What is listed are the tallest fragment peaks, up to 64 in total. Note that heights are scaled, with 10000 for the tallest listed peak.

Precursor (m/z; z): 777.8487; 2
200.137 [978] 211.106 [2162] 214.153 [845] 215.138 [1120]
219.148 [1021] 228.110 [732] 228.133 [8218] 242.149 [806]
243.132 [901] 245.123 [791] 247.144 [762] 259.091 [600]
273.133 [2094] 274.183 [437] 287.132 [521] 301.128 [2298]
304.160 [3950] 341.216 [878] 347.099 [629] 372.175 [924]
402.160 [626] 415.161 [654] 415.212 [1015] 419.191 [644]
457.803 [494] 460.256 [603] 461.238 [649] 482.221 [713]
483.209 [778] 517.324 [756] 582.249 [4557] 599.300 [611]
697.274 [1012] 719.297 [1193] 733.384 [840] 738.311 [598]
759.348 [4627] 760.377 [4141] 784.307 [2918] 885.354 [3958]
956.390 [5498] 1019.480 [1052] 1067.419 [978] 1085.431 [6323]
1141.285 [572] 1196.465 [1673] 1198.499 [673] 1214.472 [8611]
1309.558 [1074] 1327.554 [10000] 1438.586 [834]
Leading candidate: VQIEEATSDYDRE
Match confidence: very strong, 99%
Formula: C64H99N17O28
Calculated mass: 1553.6845 Da
Mass error: -1.1 ppm
Matched intensity: 71%
Bonds covered: 9 of 12
Observed mass: 1553.683 Da
Order not shown by the fragments: V1-Q2, Y10-D11, R12-E13
Annotation:
200.137 [978] [a2] 211.106 [2162] [b2-NH3] 214.153 [845] [internal QI-CO] 215.138 [1120] [internal IE-CO]
219.148 [1021] [n/a] 228.110 [732] [n/a] 228.133 [8218] [b2] 242.149 [806] [internal QI]
243.132 [901] [internal IE] 245.123 [791] [n/a] 247.144 [762] [n/a] 259.091 [600] [internal EE]
273.133 [2094] [n/a] 274.183 [437] [n/a] 287.132 [521] [y2-NH3] 301.128 [2298] [n/a]
304.160 [3950] [y2] 341.216 [878] [b3] 347.099 [629] [n/a] 372.175 [924] [internal IEE]
402.160 [626] [y3-NH3] 415.161 [654] [n/a] 415.212 [1015] [n/a] 419.191 [644] [n/a]
457.803 [494] [n/a] 460.256 [603] [n/a] 461.238 [649] [n/a] 482.221 [713] [n/a]
483.209 [778] [n/a] 517.324 [756] [n/a] 582.249 [4557] [y4] 599.300 [611] [b5]
697.274 [1012] [y5] 719.297 [1193] [n/a] 733.384 [840] [n/a] 738.311 [598] [n/a]
759.348 [4627] [n/a] 760.377 [4141] [n/a] 784.307 [2918] [y6] 885.354 [3958] [y7]
956.390 [5498] [y8] 1019.480 [1052] [n/a] 1067.419 [978] [y9-H2O] 1085.431 [6323] [y9]
1141.285 [572] [n/a] 1196.465 [1673] [y10-H2O] 1198.499 [673] [n/a] 1214.472 [8611] [y10]
1309.558 [1074] [y11-H2O] 1327.554 [10000] [y11] 1438.586 [834] [y12-NH3]

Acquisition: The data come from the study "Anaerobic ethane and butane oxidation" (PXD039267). Peptides were produced with trypsin as the protease. Run on Q Exactive, fragmented with HCD.